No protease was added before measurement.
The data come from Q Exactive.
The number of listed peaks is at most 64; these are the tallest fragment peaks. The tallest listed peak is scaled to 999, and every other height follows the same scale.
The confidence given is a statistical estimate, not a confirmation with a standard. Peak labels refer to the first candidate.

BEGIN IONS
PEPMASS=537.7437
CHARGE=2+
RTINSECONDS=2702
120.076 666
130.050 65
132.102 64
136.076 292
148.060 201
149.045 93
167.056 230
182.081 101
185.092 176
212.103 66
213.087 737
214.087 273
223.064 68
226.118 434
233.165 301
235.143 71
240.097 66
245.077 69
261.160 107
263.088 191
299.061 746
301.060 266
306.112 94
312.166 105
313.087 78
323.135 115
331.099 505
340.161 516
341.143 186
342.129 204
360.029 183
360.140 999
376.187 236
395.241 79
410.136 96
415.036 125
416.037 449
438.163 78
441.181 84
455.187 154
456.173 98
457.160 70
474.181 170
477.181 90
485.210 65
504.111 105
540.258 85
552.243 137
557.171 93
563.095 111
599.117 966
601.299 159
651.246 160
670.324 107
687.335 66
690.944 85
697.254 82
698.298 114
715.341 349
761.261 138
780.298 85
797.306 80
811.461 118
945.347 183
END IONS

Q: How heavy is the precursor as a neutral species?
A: The neutral mass is 1073.473 Da, from (m/z − 1.00728) × 2.

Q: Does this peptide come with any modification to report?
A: Modifications to report: none.

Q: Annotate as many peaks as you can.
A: 130.050 (y1-18), 148.060 (y1), 233.165 (a2), 245.077 (y2-18), 261.160 (b2), 263.088 (y2), 340.161 (internal PQN), 341.143 (internal DPQ), 342.129 (y3-18), 360.140 (y3), 376.187 (b3), 455.187 (internal DPQN), 456.173 (y4-18), 457.160 (y4-17), 474.181 (y4), 552.243 (internal PQNPD), 601.299 (b5), 715.341 (b6)

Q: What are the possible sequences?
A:
  IFDPQNPDE: 99%